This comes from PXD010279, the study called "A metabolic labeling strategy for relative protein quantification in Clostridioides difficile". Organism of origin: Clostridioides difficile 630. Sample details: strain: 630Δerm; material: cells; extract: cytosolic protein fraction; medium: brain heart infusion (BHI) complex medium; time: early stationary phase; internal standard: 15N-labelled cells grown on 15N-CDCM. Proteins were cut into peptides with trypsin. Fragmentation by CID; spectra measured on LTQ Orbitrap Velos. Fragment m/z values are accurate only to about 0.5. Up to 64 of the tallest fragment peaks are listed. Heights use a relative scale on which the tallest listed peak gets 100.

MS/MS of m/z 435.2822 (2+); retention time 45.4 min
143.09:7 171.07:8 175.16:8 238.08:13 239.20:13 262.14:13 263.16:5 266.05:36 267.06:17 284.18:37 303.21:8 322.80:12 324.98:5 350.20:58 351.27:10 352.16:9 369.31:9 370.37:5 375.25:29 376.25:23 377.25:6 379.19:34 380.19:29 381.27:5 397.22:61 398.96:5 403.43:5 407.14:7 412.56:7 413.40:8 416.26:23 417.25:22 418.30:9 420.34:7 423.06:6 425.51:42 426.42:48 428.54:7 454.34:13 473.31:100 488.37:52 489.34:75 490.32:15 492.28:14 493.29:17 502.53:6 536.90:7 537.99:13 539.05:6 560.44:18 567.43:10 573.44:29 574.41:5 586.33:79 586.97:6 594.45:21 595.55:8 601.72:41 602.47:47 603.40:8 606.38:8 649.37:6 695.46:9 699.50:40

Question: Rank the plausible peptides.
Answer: GIIIGIQR 0.99

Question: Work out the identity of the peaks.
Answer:
| m/z | ion |
|---|---|
| 143.09 | a2 |
| 171.07 | b2 |
| 175.16 | y1 |
| 284.18 | b3 |
| 303.21 | y2 |
| 350.20 | y6²⁺ |
| 369.31 | a4 |
| 397.22 | b4 |
| 416.26 | y3 |
| 426.42 | parent-H2O²⁺ |
| 454.34 | b5 |
| 473.31 | y4 |
| 567.43 | b6 |
| 586.33 | y5 |
| 695.46 | b7 |
| 699.50 | y6 |

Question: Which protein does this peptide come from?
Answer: Elongation factor G (EF-G) (fusA1, Q18CA6), residues 213 to 220.

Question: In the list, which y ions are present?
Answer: y1, y2, y3, y4, y5 and y6.

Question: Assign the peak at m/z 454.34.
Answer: The peak at m/z 454.34 belongs to b5, i.e. the first 5 residues (GIIIG), charge 1+.

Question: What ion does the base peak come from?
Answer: Identity of m/z 473.31: y4 - the last 4 residues (GIQR), charge 1+.